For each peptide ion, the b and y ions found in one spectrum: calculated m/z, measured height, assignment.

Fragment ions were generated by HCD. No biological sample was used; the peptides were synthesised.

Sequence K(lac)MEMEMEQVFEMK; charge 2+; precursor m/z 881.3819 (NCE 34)
147.113 26 y1+
278.153 42 y2+
332.164 63 b2+
407.196 19 y3+
461.206 100 b3+
554.264 58 y4+
592.247 7 b4+
653.333 23 y5+
721.290 8 b5+
781.391 14 y6+
910.434 17 y7+
1041.474 32 y8+
1170.517 22 y9+
1301.557 23 y10+
1430.600 38 y11+
1561.641 7 y12+

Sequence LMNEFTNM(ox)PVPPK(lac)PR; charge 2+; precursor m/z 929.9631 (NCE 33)
175.119 17 y1+
245.132 4 b2+
272.172 13 y2+
359.175 5 b3+
569.341 7 y4+
666.393 100 y5+
862.515 41 y7+
1009.550 5 y8+

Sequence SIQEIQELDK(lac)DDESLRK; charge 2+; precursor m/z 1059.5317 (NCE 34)
201.123 38 b2+
303.214 12 y2+
329.182 58 b3+
458.225 100 b4+
503.330 21 y4+
571.309 17 b5+
632.373 30 y5+
747.400 24 y6+
830.923 10 y13++
862.427 28 y7+
1062.543 72 y8+
1177.570 78 y9+
1290.654 51 y10+
1419.696 63 y11+
1547.755 55 y12+
1660.839 31 y13+
1789.881 15 y14+

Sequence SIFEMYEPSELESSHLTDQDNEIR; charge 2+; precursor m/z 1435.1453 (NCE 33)
175.119 55 y1+
201.123 37 b2+
288.203 62 y2+
348.192 66 b3+
477.234 100 b4+
531.289 80 y4+
608.275 32 b5+
646.315 26 y5+
774.374 96 y6+
889.401 36 y7+
985.458 91 y17++
990.449 89 y8+
1103.533 54 y9+
1240.592 51 y10+
1327.624 17 y11+
1414.656 59 y12+
1543.698 33 y13+
1656.782 26 y14+
1969.910 100 y17+

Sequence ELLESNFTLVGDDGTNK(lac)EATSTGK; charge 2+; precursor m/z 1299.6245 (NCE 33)
147.113 4 y1+
204.134 10 y2+
243.134 43 b2+
305.182 12 y3+
356.218 9 b3+
392.214 21 y4+
485.261 6 b4+
493.262 28 y5+
564.299 40 y6+
572.293 6 b5+
693.341 24 y7+
833.404 7 b7+
893.457 15 y8+
934.452 5 b8+
1007.500 14 y9+
1108.548 8 y10+
1165.570 25 y11+
1280.596 14 y12+
1395.623 15 y13+
1452.645 100 y14+
1551.713 33 y15+
1664.797 12 y16+
1765.845 10 y17+

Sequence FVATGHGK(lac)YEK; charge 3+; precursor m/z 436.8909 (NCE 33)
147.113 37 y1+
247.144 22 b2+
276.155 12 y2+
417.211 64 y6++
439.219 22 y3+
445.722 42 y7++
496.246 37 y8++
531.764 47 y9++
581.299 3 y10++
639.335 13 y4+
696.356 100 y5+
833.415 22 y6+
890.437 44 y7+
991.484 19 y8+
1062.521 4 y9+

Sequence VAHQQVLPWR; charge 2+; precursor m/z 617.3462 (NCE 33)
171.113 5 b2+
175.119 100 y1+
308.172 38 b3+
436.230 8 b4+
458.251 58 y3+
532.293 52 y8++
564.289 12 b5+
567.812 10 y9++
571.335 26 y4+
670.404 28 y5+
798.462 62 y6+
926.521 71 y7+
1063.580 13 y8+

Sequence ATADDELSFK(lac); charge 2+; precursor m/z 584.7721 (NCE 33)
173.092 50 b2+
244.129 13 b3+
549.253 7 y9++
695.361 22 y5+
810.388 31 y6+
925.415 74 y7+
996.452 100 y8+
1097.500 8 y9+

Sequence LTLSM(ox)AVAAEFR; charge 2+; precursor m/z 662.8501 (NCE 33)
175.119 74 y1+
215.139 100 b2+
322.187 36 y2+
328.223 9 b3+
522.267 31 y4+
593.304 73 y5+
692.373 49 y6+
763.410 94 y7+
910.445 34 y8+
997.477 44 y9+
1110.561 19 y10+

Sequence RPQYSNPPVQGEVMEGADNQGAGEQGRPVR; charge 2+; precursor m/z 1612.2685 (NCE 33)
175.119 21 y1+
371.240 17 y3+
712.421 34 y6+
746.358 56 b6+
1268.645 100 y12+
1511.731 28 y15+
1534.218 59 y29++
1583.763 44 b14+
1712.806 29 b15+
1955.892 45 b18+

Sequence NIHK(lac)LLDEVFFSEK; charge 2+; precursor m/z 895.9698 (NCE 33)
147.113 96 y1+
228.134 51 b2+
363.187 89 y3+
365.193 100 b3+
510.256 76 y4+
565.309 58 b4+
657.324 92 y5+
678.393 33 b5+
885.435 37 y7+
1000.462 26 y8+
1035.547 55 b8+
1113.546 72 y9+
1134.615 33 b9+
1226.630 90 y10+
1281.684 32 b10+
1426.746 86 y11+

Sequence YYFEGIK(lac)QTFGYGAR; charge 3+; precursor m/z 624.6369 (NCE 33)
175.119 25 y1+
246.156 3 y2+
303.178 22 y3+
327.134 29 b2+
466.241 18 y4+
474.202 7 b3+
523.262 100 y5+
603.245 5 b4+
660.266 7 b5+
670.331 58 y6+
771.378 70 y7+
773.350 6 b6+
899.437 49 y8+
1099.553 14 y9+

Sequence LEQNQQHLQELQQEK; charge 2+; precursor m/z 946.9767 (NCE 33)
147.113 53 y1+
243.134 92 b2+
276.155 50 y2+
371.193 78 b3+
404.214 73 y3+
485.235 31 b4+
532.273 70 y4+
613.294 27 b5+
645.357 54 y5+
741.353 31 b6+
774.399 74 y6+
825.913 31 y13++
878.411 82 b7+
902.458 73 y7+
991.496 85 b8+
1015.542 91 y8+
1119.554 90 b9+
1152.601 100 y9+
1248.597 80 b10+
1280.659 38 y10+
1361.681 67 b11+
1489.739 33 b12+